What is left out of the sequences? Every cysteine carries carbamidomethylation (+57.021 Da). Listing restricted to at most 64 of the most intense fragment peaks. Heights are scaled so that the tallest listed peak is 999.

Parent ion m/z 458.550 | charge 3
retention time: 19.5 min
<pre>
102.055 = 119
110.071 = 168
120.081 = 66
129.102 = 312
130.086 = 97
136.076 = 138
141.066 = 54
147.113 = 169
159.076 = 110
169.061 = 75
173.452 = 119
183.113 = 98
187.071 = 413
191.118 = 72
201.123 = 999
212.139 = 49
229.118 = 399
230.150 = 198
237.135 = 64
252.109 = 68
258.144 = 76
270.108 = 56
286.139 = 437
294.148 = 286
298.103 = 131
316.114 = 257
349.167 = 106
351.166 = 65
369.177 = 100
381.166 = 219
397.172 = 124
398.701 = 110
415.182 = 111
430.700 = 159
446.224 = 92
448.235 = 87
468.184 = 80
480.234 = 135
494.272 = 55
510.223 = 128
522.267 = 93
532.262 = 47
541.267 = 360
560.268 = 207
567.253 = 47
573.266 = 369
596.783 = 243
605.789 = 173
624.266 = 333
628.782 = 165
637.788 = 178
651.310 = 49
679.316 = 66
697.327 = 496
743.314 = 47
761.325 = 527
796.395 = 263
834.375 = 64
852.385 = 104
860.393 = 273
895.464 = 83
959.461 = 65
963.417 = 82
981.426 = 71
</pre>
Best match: VEGEVVHNSEM[Oxidation]K
Chance of being right: 99%
PTMs: oxidation on M11
Chemical formula: C56H92N16O22S
Cleavages seen: 10 of 11
Source protein: Hydrogenase-4 component F, membrane-subunit (hyfF, A0AA86AQ66)
Organism: Sulfurospirillum multivorans
Measured neutral mass: 1372.628 Da
Residues whose order the peaks leave open: S9-E10
Labelled peaks:
<pre>
102.055 = 119 Imm-E
110.071 = 168 Imm-H
120.081 = 66 unknown
129.102 = 312 y1-H2O
130.086 = 97 y1-NH3
136.076 = 138 unknown
141.066 = 54 unknown
147.113 = 169 y1
159.076 = 110 int EG-CO
169.061 = 75 int EG-H2O
173.452 = 119 unknown
183.113 = 98 unknown
187.071 = 413 int EG
191.118 = 72 unknown
201.123 = 999 a2
212.139 = 49 unknown
229.118 = 399 b2
230.150 = 198 y2-CH4SO
237.135 = 64 int VH
252.109 = 68 int HN
258.144 = 76 a3
270.108 = 56 unknown
286.139 = 437 b3
294.148 = 286 y2
298.103 = 131 int EGE-H2O
316.114 = 257 int EGE
349.167 = 106 y6-CH4SO++
351.166 = 65 unknown
369.177 = 100 unknown
381.166 = 219 y6++
397.172 = 124 b4-H2O
398.701 = 110 y7-CH4SO++
415.182 = 111 b4
430.700 = 159 y7++
446.224 = 92 y4-CH4SO
448.235 = 87 y8-CH4SO++
468.184 = 80 int HNSE
480.234 = 135 y8++
494.272 = 55 unknown
510.223 = 128 y4
522.267 = 93 unknown
532.262 = 47 unknown
541.267 = 360 y10-CH4SO++
560.268 = 207 y5-CH4SO
567.253 = 47 unknown
573.266 = 369 y10++
596.783 = 243 unknown
605.789 = 173 y11-CH4SO++
624.266 = 333 y5
628.782 = 165 y11-H2O++
637.788 = 178 y11++
651.310 = 49 unknown
679.316 = 66 unknown
697.327 = 496 y6-CH4SO
743.314 = 47 y6-H2O
761.325 = 527 y6
796.395 = 263 y7-CH4SO
834.375 = 64 unknown
852.385 = 104 unknown
860.393 = 273 y7
895.464 = 83 y8-CH4SO
959.461 = 65 y8
963.417 = 82 unknown
981.426 = 71 unknown
</pre>

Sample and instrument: Species listed for the study: Sulfurospirillum multivorans and Sulfurospirillum cavolei NBRC 109482. Sample details: material: cells; extract: crude extract, short SDS gel cleanup. Digestion protease: trypsin. Fragmentation was carried out by HCD, with Orbitrap Fusion as the instrument.